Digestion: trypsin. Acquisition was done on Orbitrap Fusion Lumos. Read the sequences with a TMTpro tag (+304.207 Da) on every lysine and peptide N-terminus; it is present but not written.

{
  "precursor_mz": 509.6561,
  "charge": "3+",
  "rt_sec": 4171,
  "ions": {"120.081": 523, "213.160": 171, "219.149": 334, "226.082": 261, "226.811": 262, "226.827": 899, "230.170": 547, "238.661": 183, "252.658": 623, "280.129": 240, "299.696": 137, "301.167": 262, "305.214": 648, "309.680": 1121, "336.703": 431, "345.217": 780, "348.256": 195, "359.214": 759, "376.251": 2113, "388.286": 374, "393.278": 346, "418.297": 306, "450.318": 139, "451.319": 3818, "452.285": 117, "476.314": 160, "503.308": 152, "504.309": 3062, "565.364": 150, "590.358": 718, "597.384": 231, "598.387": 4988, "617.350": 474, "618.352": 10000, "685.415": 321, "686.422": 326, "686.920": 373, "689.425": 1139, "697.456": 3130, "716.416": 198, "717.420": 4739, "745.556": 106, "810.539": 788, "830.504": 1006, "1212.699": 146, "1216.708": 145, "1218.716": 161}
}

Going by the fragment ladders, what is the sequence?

The uncharged mass of the precursor at m/z 509.6561 (3+) is 1525.946 Da.

y series from the C-terminal end, starting value H2O + H+ (19.018):
y1 451.319: +432.301 = K(+304.21)
y2 598.387: +147.068 = F
y3 697.456: +99.069 = V
y4 810.539: +113.083 = L/I
From the end of the y ladder to the whole peptide (MH+): 716.41 = a gap that this step does not resolve

Reading the b ions from the N-terminus, with a proton (1.007) as the start:
b1 376.251: +375.244 = A with the terminal +304.21
b2 504.309: +128.058 = Q
b3 618.352: +114.043 = N
b4 717.420: +99.068 = V
b5 830.504: +113.084 = L/I
Final b -> MH+ less water: 678.44 = a gap that this step does not resolve

The peptide comes out as AQNVIVFK, calculated mass 1525.948 Da. These steps cannot tell L from I.

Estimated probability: 99%
Fragment ions: 120.08 is F immonium, 213.16 is internal VI, 299.70 is y(2)++, 305.21 is whole tag, 348.26 is a(1), 376.25 is b(1), 451.32 is y(1), 476.31 is a(2), 504.31 is b(2), 590.36 is a(3), 598.39 is y(2), 618.35 is b(3), 689.43 is a(4), 697.46 is y(3), 717.42 is b(4), 810.54 is y(4), 830.50 is b(5)